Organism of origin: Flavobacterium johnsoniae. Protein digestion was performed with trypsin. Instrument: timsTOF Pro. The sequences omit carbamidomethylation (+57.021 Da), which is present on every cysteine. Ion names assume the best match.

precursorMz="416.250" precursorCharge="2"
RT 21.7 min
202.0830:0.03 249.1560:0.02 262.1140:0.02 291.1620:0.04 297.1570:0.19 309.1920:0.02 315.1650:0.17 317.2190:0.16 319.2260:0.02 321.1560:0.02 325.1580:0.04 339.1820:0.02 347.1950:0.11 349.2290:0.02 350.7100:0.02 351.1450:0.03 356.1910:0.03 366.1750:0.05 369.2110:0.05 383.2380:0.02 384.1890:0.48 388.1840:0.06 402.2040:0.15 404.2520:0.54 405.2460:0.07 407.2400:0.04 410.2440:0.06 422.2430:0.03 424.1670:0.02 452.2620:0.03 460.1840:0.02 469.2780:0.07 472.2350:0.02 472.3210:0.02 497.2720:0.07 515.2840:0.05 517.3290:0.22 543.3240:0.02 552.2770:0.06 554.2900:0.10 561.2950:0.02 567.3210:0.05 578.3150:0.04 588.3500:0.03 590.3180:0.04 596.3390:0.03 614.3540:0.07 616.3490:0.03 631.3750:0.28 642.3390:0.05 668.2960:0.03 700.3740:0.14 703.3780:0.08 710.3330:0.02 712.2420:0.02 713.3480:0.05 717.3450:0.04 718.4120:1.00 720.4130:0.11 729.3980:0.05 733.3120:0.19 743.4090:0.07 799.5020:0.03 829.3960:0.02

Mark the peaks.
[(202.0830, "int. SN"), (297.1570, "b3-H2O"), (315.1650, "b3"), (317.2190, "y3"), (404.2520, "y4"), (407.2400, "parent-H2O^2"), (410.2440, "b4-H2O"), (497.2720, "b5-H2O"), (515.2840, "b5"), (517.3290, "y5"), (614.3540, "y6-NH3"), (631.3750, "y6"), (718.4120, "y7")]

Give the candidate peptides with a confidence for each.
* ISNISIGK, 99%

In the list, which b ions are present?
b3 and b5.

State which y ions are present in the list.
y3, y4, y5, y6 and y7.